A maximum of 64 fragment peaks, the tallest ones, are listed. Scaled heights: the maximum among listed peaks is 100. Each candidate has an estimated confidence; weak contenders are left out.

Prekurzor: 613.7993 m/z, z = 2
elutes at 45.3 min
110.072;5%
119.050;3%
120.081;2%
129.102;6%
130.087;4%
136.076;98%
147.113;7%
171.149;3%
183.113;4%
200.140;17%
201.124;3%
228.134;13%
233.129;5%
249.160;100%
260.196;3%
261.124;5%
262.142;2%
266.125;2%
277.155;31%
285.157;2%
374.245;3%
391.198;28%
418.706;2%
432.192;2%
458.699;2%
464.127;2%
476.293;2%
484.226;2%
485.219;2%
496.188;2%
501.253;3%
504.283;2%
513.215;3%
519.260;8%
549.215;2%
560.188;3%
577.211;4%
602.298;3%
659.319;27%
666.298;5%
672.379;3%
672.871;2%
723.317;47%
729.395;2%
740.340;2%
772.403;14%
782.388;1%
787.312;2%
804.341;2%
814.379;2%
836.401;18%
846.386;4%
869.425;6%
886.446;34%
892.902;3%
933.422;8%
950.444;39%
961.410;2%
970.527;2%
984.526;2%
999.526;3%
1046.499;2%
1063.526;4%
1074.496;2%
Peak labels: {"147.113": "y_1", "260.196": "y_2", "666.298": "y_5", "723.317": "y_6", "836.401": "y_7", "418.706": "y_7++", "950.444": "y_8", "1063.526": "y_9", "277.155": "b_2", "391.198": "b_3", "504.283": "b_4", "129.102": "y_1-H2O", "130.087": "y_1-NH3", "933.422": "y_8-NH3", "1046.499": "y_9-NH3", "249.160": "a_2", "200.140": "LN-CO internal", "228.134": "LN internal", "285.157": "NLG internal", "464.127": "GMC[+57.0215]N[+0.9840] internal", "136.076": "imm(Y)"}
Candidate sequences:
- YLNLGMC[+57.0215]N[+0.9840]IK: 0.70
- YLNLGMC[+57.0215]N[+0.9840]LK: 0.30
The sequence fits with Ile and with Leu.
Measured neutral mass: 1225.584 Da

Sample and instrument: Source organism: Homo sapiens. Proteolysis was carried out with trypsin. Frag. method: HCD.